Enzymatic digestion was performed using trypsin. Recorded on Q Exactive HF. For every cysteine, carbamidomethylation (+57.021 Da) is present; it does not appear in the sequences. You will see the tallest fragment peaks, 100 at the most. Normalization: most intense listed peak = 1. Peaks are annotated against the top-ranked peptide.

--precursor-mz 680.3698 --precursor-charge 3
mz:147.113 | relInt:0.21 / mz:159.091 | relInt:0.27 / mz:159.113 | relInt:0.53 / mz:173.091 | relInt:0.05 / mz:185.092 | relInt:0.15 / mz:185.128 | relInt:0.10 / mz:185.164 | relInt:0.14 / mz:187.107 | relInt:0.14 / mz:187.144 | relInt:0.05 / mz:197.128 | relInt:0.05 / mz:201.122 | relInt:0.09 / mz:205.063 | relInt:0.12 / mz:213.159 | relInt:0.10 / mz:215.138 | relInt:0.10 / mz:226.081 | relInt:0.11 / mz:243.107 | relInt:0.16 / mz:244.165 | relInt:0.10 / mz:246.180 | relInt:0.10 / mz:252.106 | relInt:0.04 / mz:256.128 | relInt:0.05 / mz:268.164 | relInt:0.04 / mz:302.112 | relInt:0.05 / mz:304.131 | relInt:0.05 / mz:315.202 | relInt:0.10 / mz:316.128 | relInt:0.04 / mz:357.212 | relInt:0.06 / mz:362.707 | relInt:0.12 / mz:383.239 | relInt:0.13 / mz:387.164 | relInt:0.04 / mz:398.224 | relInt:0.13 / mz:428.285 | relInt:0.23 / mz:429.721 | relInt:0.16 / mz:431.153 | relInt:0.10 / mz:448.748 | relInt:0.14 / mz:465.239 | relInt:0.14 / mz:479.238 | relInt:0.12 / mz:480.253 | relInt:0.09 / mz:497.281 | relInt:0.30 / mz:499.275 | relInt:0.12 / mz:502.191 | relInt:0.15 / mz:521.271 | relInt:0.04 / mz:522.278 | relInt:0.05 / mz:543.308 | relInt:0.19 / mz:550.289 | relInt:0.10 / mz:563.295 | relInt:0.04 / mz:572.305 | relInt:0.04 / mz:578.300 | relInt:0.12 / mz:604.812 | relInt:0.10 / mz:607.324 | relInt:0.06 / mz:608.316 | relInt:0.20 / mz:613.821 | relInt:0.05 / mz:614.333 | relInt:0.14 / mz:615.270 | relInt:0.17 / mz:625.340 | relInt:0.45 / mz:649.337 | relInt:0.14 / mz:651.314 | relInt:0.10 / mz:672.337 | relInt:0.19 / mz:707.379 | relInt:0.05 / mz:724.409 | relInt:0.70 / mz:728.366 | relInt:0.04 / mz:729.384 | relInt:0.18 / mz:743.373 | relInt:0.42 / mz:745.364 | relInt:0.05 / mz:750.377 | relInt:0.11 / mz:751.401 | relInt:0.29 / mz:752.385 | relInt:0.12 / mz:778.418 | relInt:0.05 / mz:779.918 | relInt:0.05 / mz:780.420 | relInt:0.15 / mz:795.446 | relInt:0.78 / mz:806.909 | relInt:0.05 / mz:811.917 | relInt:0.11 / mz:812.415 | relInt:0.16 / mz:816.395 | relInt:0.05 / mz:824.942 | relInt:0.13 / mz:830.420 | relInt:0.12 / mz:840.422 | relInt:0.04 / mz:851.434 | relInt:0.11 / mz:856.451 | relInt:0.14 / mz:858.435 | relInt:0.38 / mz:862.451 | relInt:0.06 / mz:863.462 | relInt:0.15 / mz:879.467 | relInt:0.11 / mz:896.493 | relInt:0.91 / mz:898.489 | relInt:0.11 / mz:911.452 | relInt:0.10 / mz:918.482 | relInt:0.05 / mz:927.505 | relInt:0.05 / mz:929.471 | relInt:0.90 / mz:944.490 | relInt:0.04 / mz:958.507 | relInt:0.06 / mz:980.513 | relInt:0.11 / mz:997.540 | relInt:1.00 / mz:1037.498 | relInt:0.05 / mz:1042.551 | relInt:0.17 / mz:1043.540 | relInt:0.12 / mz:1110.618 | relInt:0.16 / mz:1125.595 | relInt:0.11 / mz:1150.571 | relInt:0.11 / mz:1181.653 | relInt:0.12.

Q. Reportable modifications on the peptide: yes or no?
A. No reportable modification.

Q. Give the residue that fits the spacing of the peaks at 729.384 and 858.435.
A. The step is 129.051; glutamate (E) has residue mass 129.043 and matches it.

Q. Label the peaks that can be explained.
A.
- y1 +K, 147.113
- y2 +V, 246.180
- y3 +H, 383.239
- y4 +N, 497.281
- y5 +Q, 625.340
- y6 +V, 724.409
- y6^2+, 362.707
- y7 +A, 795.446
- y7^2+, 398.224
- y8 +T, 896.493
- y8^2+, 448.748
- y9 +T, 997.540
- y9^2+, 499.275
- y10 +L, 1110.618
- y11 +A, 1181.653
- b2 +SV, 187.107
- b3 +K, 315.202
- b4 +I, 428.285
- b5 +D, 543.308
- b6 +W, 729.384
- b7 +E, 858.435
- b7^2+, 429.721
- b8 +A, 929.471
- b8^2+, 465.239
- b9 +L, 1042.551
- b10^2+ +T, 572.305
- y4-NH3, 480.253
- y5-NH3, 608.316
- y6-NH3, 707.379
- y7-NH3, 778.418
- y8-NH3, 879.467
- y9-NH3, 980.513
- y16-NH3^2+, 918.482
- b7-H2O, 840.422
- b8-H2O, 911.452
- b10-H2O, 1125.595
- b10-H2O^2+, 563.295
- b11-H2O^2+, 613.821
- b12-H2O^2+, 649.337
- a2, 159.113
- int TA, 173.091
- int AL, 185.128
- int LT-CO, 187.144
- int LT-H2O, 197.128
- int LT, 215.138
- int QN, 243.107
- int DW, 302.112
- int WE, 316.128
- int KID, 357.212
- int WEA, 387.164
- int DWE, 431.153
- int VQNH, 479.238
- int DWEA, 502.191
- imm W, 159.091

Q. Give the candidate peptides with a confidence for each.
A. SVKIDWEALTTAVQNHVK (0.99)